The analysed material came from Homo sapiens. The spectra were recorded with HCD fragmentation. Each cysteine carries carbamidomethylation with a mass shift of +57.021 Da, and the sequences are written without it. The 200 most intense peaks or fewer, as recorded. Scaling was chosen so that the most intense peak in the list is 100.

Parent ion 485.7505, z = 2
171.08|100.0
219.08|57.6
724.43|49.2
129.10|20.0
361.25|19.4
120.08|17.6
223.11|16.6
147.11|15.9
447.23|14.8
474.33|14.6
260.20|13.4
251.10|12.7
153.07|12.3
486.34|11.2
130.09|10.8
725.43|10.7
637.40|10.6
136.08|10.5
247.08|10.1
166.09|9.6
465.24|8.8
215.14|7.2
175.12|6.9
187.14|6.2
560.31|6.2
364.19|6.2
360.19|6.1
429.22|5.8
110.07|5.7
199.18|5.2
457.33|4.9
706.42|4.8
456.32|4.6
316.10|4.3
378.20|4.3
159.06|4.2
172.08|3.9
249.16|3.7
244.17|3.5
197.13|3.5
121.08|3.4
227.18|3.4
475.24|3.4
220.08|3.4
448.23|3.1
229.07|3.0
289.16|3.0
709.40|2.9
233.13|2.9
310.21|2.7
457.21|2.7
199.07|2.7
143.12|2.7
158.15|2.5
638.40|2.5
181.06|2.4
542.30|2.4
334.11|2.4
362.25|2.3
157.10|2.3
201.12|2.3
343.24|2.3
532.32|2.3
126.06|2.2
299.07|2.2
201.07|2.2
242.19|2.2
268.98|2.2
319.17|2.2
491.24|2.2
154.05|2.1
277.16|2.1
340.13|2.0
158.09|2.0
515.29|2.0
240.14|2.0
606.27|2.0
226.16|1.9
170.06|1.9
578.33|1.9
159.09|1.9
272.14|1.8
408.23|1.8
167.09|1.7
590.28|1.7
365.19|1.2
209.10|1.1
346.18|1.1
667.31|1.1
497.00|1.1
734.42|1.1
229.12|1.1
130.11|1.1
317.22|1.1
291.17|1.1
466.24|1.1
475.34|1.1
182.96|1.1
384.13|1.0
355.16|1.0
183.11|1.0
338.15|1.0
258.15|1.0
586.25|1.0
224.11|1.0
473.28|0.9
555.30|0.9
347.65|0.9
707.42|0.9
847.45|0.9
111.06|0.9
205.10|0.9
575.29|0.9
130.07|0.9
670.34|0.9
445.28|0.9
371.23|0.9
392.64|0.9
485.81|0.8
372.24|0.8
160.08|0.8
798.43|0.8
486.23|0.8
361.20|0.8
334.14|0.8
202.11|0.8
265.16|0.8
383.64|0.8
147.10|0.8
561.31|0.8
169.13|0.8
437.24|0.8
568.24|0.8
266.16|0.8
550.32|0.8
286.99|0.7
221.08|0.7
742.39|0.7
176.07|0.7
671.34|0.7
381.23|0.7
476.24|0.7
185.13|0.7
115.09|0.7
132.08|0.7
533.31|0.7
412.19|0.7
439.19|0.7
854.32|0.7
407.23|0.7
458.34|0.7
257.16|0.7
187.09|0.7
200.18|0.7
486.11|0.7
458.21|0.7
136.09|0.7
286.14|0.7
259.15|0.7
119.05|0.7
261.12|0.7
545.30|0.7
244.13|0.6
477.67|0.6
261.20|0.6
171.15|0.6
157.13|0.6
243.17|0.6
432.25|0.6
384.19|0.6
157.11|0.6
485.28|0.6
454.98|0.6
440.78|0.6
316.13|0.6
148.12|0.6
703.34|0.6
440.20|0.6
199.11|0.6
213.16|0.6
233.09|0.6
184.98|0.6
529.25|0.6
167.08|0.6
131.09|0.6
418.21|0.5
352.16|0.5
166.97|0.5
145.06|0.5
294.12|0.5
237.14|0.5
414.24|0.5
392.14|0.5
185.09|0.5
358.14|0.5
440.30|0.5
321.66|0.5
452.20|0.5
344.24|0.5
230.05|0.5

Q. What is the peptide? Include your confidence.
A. DMSYLTLK, confident

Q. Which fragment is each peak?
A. y1 (147.11) | y2 (260.20) | y3 (361.25) | y4 (474.33) | y5 (637.40) | y6 (724.43) | b2 (247.08) | b3 (334.11) | y1-18 (129.10) | y1-17 (130.09) | y2-18 (242.19) | y2-17 (243.17) | y3-18 (343.24) | y4-18 (456.32) | y6-18 (706.42) | b2-18 (229.07) | b3-18 (316.10) | a2 (219.08) | internal SYL-18 (346.18) | internal YLT-18 (360.19) | internal SYL (364.19) | internal YLT (378.20) | internal SYLT (465.24) | imm(Y) (136.08) | y1-18 iso1 (130.11) | y1-17 iso1 (131.09) | y1 iso1 (148.12) | a2 iso1 (220.08) | y2 iso1 (261.20) | y3-18 iso1 (344.24) | internal YLT-18 iso1 (361.20) | y3 iso1 (362.25) | internal SYL iso1 (365.19) | internal SYLT iso1 (466.24) | y4 iso1 (475.34) | y5 iso1 (638.40) | y6-18 iso1 (707.42) | y6 iso1 (725.43)